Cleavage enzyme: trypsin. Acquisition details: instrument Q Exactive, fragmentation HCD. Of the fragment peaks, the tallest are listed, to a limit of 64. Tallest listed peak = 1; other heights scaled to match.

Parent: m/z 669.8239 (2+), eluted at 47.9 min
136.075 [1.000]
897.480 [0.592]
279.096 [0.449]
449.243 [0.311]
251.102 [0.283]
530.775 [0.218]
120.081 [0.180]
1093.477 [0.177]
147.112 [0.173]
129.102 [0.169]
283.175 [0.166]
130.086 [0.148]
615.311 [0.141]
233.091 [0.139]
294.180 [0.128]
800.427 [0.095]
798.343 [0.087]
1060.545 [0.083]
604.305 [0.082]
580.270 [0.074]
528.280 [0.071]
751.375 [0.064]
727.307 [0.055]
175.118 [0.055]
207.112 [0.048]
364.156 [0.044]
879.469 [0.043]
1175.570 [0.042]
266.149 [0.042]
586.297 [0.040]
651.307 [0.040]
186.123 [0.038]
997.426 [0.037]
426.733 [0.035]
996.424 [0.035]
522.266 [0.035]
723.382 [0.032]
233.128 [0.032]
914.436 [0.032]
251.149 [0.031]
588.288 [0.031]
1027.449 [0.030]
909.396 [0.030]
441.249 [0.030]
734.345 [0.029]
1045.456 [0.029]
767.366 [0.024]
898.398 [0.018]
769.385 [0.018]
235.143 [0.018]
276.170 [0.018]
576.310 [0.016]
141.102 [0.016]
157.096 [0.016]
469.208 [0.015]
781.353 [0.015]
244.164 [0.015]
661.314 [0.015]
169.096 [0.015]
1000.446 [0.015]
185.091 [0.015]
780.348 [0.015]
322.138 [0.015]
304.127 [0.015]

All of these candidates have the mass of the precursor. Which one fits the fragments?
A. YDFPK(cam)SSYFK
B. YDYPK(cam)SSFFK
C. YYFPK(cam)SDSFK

B fits best. The counts of b and y ions that match are 8 for A, 15 for B and 5 for C.

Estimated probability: 90%
What each peak is: imm(F) 120.081, y1-H2O+ 129.102, y1-NH3+ 130.086, imm(Y) 136.075, y1+ 147.112, a2+ 251.102, y2-H2O+ 276.170, b2+ 279.096, internal-PK(cam) 283.175, y2+ 294.180, internal-SSF-H2O 304.127, internal-SSF 322.138, y3+ 441.249, y7++ 449.243, internal-SSFF 469.208, y8-NH3++ 522.266, y4+ 528.280, y8++ 530.775, y9++ 588.288, internal-PK(cam)SSF 604.305, y5+ 615.311, internal-PK(cam)SSFF 751.375, y6+ 800.427, y7-H2O+ 879.469, y7+ 897.480, b7+ 898.398, b8-H2O+ 1027.449, b8+ 1045.456, y8+ 1060.545, y9+ 1175.570